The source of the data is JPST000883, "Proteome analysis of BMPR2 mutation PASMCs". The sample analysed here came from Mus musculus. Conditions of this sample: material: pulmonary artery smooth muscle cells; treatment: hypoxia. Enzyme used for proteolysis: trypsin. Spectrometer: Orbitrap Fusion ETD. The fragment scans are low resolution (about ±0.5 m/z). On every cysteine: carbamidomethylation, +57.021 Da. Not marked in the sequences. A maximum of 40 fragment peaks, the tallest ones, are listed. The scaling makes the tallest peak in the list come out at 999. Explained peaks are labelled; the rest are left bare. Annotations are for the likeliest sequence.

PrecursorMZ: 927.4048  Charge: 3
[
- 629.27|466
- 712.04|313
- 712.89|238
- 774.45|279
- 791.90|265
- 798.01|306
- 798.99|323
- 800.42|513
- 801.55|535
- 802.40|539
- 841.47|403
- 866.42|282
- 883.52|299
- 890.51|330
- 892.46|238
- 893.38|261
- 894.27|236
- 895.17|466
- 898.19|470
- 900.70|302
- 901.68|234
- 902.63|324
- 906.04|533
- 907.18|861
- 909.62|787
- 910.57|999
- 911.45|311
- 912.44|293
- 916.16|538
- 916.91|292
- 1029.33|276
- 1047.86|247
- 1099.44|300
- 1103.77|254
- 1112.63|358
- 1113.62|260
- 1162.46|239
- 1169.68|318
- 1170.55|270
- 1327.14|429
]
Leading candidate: none found